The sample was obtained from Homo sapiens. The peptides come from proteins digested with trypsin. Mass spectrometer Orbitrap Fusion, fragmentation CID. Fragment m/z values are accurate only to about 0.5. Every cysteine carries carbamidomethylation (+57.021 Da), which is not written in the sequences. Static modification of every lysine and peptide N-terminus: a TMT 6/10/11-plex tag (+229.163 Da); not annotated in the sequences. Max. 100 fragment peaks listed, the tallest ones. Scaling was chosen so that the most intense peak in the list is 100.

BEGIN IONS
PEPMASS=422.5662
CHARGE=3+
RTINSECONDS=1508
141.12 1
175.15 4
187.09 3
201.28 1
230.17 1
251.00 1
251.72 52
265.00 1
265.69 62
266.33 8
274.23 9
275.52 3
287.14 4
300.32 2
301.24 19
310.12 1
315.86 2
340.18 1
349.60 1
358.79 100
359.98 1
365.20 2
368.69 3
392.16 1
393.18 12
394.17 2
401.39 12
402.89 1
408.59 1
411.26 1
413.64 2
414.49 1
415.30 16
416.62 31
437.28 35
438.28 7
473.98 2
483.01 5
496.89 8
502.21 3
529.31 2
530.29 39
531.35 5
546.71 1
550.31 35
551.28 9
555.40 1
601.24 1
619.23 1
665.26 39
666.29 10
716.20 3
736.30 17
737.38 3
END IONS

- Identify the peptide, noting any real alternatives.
  YHADLYVR (secure, 99%)

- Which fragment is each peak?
  358.79 = b4++, 265.69 = b2++, 530.29 = b2, 665.26 = y5, 550.31 = y4, 437.28 = y3 or y7++, 416.62 = precursor-H2O+++, 301.24 = b3++, 736.30 = y6, 415.30 = b5++, 393.18 = b1, 666.29 = y5 isotope, 274.23 = y2, 551.28 = y4 isotope, 496.89 = b6++, 531.35 = b2 isotope, 175.15 = y1, 716.20 = b4, 275.52 = y4++, 502.21 = a2, 737.38 = y6 isotope, 368.69 = y6++, 394.17 = b1 isotope

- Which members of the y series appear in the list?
  y1, y2, y4, y5 and y6.

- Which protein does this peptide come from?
  1-acyl-sn-glycerol-3-phosphate acyltransferase delta (AGPAT4, Q9NRZ5), residues 249 to 256.